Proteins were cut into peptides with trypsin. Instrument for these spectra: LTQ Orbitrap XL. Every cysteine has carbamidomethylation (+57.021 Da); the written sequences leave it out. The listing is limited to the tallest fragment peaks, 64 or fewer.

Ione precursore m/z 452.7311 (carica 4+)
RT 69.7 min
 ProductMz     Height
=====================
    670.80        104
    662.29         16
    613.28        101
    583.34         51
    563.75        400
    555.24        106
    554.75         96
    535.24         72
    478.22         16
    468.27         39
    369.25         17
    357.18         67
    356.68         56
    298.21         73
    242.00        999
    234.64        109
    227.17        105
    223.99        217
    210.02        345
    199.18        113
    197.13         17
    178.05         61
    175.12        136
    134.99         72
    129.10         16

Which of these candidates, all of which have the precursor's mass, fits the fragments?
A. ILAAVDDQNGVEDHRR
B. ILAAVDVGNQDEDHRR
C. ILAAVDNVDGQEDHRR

Candidate B: ILAAVDVGNQDEDHRR.

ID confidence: 0.99
Peak annotations: 175.12 [y1]; 468.27 [y3]; 234.64 [y3++]; 356.68 [y5++]; 478.22 [y7++]; 535.24 [y8++]; 563.75 [y9++]; 613.28 [y10++]; 670.80 [y11++]; 227.17 [b2]; 298.21 [b3]; 369.25 [b4]; 583.34 [b6]; 554.75 [y9-H2O++]; 555.24 [y9-NH3++]; 662.29 [y11-NH3++]; 199.18 [a2]; 357.18 [int(AAVD)]